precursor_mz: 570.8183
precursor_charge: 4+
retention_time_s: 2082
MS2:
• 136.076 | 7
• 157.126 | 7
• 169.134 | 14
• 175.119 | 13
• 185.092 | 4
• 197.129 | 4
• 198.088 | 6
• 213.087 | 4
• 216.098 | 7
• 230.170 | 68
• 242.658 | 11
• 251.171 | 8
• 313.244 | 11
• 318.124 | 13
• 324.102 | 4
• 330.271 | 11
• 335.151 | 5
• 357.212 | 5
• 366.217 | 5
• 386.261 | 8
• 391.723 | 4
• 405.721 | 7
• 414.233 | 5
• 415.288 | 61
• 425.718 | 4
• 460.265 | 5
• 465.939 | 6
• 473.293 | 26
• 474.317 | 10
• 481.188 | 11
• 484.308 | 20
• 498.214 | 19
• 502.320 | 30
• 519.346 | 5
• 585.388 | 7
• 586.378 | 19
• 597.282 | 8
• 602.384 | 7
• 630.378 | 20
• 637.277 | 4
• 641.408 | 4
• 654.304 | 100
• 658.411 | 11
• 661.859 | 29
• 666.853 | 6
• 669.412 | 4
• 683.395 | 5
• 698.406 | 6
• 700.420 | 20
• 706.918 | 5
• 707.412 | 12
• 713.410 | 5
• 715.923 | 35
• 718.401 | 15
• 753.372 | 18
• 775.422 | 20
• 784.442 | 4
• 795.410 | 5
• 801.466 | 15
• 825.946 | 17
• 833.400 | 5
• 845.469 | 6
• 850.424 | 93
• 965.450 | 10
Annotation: y1 = 175.119 | y2 = 335.151 | y3 = 498.214 | y4 = 597.282 | y5 = 654.304 | y6 = 753.372 | y7 = 850.424 | y7(2+) = 425.718 | y8 = 965.450 | y9(2+) = 661.859 | y10(2+) = 718.401 | y11(2+) = 775.422 | y12(2+) = 825.946 | b2 = 415.288 | b3 = 502.320 | b4 = 630.378 | b5(2+) = 366.217 | b6 = 845.469 | b8(2+) = 658.411 | b9(2+) = 715.923 | y2-NH3 = 318.124 | y3-NH3 = 481.188 | y5-NH3 = 637.277 | y7-NH3 = 833.400 | b3-H2O = 484.308 | b3-H2O(2+) = 242.658 | b5-H2O = 713.410 | b5-H2O(2+) = 357.212 | b6-H2O(2+) = 414.233 | b9-H2O(2+) = 706.918 | b9-NH3(2+) = 707.412 | a1 = 330.271 | a4 = 602.384 | internal PV-CO = 169.134 | internal DP-CO = 185.092 | internal PV = 197.129 | internal SQ-H2O = 198.088 | internal DP = 213.087 | internal SQ = 216.098 | internal YC(+57.02) = 324.102 | internal K(+229.16)D = 473.293 | internal LK(+229.16)D = 586.378 | internal K(+229.16)DPV = 669.412 | internal NLK(+229.16)D = 700.420 | imm. Y = 136.076 | intact tag = 230.170
Assignment: K(+229.16)GSQTNLK(+229.16)DPVGVYC(+57.02)R
How sure: 0.99
Chemical formula: C93[13C]8H168N26[15N]2O29S
Theoretical neutral mass: 2279.2462 Da
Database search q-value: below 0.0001
Species: Homo sapiens

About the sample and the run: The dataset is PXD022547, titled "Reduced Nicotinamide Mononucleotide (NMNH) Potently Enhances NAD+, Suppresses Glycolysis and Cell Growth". Sample: Homo sapiens. Proteins extracted in 8 M urea, reduced, alkylated, trypsin digested 14 h, TMT sixplex labelled, pooled, desalted, HPLC fractionated; nano-LC-MS/MS on Orbitrap Fusion Lumos in data-dependent acquisition. The proteins were cleaved with trypsin. The fragmentation method was HCD, and the measurements were made on Orbitrap Fusion Lumos.